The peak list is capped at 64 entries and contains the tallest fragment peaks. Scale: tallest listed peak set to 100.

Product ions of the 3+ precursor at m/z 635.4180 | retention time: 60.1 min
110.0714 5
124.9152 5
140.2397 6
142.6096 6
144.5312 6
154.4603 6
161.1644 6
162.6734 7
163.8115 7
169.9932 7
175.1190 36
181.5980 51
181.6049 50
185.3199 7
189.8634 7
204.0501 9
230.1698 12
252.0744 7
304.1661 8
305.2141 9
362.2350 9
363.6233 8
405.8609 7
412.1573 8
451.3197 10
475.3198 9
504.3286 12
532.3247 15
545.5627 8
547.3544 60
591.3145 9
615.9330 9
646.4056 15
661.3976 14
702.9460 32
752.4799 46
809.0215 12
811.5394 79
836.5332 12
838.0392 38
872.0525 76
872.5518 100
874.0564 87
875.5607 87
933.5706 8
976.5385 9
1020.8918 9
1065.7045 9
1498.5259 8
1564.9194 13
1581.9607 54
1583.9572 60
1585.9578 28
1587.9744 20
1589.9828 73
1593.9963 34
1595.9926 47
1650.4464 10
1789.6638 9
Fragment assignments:
- 175.1190: y1+
- 811.5394: y7+
- 362.2350: b1+
- 475.3198: b2+
- 661.3976: b3+
- 547.3544: b4++
- 646.4056: b6++
- 702.9460: b7++
- 752.4799: b8++
- 809.0215: b9++
- 305.2141: whole tag
Best match: (tmtpro)-GIWK(tmtpro)PTLVILR - near certain, 99%
Chemical formula: C79[13C]14H156N18[15N]4O19
Calculated monoisotopic mass: 1903.2268 Da
Precursor error: +2.8 ppm
Cleavages seen: 9 of 10
Neutral mass: 1903.232 Da
Order taken from the database: P5-T6

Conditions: organism=Mus musculus. The digestion used trypsin. The peptide ions were fragmented by HCD; the mass spectrometer was Orbitrap Eclipse.